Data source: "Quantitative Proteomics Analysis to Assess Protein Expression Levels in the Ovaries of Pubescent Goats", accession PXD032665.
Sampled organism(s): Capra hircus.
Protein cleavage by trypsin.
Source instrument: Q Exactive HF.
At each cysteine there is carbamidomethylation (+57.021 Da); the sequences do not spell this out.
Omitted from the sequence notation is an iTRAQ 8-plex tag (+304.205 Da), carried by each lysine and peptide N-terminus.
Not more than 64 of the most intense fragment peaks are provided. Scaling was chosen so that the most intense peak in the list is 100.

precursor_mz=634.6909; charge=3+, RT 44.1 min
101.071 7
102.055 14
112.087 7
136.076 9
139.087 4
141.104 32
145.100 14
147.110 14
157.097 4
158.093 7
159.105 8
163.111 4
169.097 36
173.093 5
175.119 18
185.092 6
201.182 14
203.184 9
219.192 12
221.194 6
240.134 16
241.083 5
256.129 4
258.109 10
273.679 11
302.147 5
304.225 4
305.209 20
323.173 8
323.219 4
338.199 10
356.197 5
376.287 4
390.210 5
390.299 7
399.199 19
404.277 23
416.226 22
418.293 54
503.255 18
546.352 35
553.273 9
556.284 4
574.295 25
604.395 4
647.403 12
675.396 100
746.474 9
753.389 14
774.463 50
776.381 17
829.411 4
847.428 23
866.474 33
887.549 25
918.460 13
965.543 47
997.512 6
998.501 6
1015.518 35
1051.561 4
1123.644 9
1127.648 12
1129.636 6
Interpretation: IQEVLPAATTASPGSR (99%)
Theoretical neutral mass: 1901.0525 Da; Precursor mass error: -0.9 ppm; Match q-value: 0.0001; Stretches of unproven order: P13-S15
Assignments:
101.071 7 imm. Q
102.055 14 imm. E
112.087 7 imm. R-NH3
136.076 9 none
139.087 4 none
141.104 32 int PA-CO
145.100 14 none
147.110 14 none
157.097 4 int SP-CO
158.093 7 y1-NH3
159.105 8 none
163.111 4 none
169.097 36 int PA
173.093 5 int AT
175.119 18 y1
185.092 6 int SP
201.182 14 none
203.184 9 none
219.192 12 none
221.194 6 none
240.134 16 int PAA
241.083 5 none
256.129 4 int ASP
258.109 10 int QE
273.679 11 none
302.147 5 y3-NH3
304.225 4 none
305.209 20 tag ion
323.173 8 none
323.219 4 none
338.199 10 none
356.197 5 none
376.287 4 none
390.210 5 none
390.299 7 a1
399.199 19 y4-NH3
404.277 23 none
416.226 22 y4
418.293 54 b1
503.255 18 y5
546.352 35 b2
553.273 9 none
556.284 4 y6-H2O
574.295 25 y6
604.395 4 none
647.403 12 a3
675.396 100 b3
746.474 9 a4
753.389 14 none
774.463 50 b4
776.381 17 y8
829.411 4 y9-H2O
847.428 23 y9
866.474 33 none
887.549 25 b5
918.460 13 y10
965.543 47 none
997.512 6 y11-H2O
998.501 6 y11-NH3
1015.518 35 y11
1051.561 4 none
1123.644 9 none
1127.648 12 none
1129.636 6 none